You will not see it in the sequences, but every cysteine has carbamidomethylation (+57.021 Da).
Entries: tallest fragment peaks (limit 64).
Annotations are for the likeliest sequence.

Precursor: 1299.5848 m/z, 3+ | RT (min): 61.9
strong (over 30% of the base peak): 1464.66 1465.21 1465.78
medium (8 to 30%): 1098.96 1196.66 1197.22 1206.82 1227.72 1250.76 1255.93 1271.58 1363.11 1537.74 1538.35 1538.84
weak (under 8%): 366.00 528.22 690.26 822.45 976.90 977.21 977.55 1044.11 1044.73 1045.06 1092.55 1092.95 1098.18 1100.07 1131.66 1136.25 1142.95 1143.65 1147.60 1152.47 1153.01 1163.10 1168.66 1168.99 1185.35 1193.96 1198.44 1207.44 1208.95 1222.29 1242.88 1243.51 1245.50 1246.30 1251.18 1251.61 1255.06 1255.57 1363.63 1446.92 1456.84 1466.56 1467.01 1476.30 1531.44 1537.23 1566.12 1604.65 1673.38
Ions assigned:
- y6, 690.26
- y21²⁺, 1098.18
- y23²⁺ +SS, 1185.35
- y24²⁺ +M, 1250.76
- y30²⁺, 1538.35
- y36³⁺, 1227.72
- b8, 822.45
- b12, 1196.66
- b28²⁺, 1363.63
- b24-H2O²⁺, 1152.47
- b26-H2O²⁺, 1245.50
Top candidate: SETESNSSSGTESNMSSDSTTSAGVSAM[Oxidation]IRVLSDSLLR
Match probability: 0.25
Also possible: TDTNDGFIDTYGHVTSHGNDDNGGFPEQQGLSYIPK (confidence 0.05)
Another sequence also explains some of the peaks.
Neutral mass: 3895.733 Da

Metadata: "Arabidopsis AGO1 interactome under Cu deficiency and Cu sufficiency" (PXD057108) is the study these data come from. Sampled organism(s): Arabidopsis thaliana. Conditions of this sample: strain: Col-0; material: seedlings; time: 12 days growth; extract: Strep-Tactin affinity purification of TST-AGO1 complexes. Enzymatic digestion was performed using trypsin. MS2 spectra: CID, acquired on Orbitrap Fusion. Low-resolution MS/MS; allow 0.5 m/z on fragment masses.